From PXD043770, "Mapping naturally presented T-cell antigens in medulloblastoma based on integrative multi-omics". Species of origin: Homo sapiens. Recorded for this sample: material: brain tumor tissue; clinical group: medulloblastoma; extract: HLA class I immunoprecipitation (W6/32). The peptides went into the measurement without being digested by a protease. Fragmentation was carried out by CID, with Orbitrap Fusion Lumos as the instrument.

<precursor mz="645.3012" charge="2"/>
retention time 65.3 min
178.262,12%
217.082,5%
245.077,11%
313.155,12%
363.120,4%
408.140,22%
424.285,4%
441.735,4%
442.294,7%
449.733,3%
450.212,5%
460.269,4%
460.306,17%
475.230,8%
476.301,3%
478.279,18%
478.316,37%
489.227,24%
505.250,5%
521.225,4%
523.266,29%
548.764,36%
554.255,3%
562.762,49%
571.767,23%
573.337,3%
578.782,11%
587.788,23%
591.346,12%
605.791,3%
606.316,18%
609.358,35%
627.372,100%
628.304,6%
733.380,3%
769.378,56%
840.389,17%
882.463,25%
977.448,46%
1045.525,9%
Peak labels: 313.155 [y2 +FF] | 450.212 [y3 +H] | 606.316 [y4 +R] | 769.378 [y5 +Y] | 882.463 [y6 +I] | 441.735 [y6++] | 1045.525 [y7 +Y] | 523.266 [y7++] | 587.788 [y8++ +E] | 245.077 [b2 +DE] | 408.140 [b3 +Y] | 521.225 [b4 +I] | 840.389 [b6 +YR] | 977.448 [b7 +H] | 489.227 [b7++] | 562.762 [b8++ +F] | 578.782 [y8-H2O++] | 217.082 [a2]
Putative IDs:
- DEYIYRHFF (99%)
Chemical formula: C63H80N14O16; Precursor error: +0.1 ppm; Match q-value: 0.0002; Protein: Cell cycle progression protein 1 (CCPG1, Q9ULG6); Protein positions: 726-734; Organism: Homo sapiens; Residues whose order the peaks leave open: none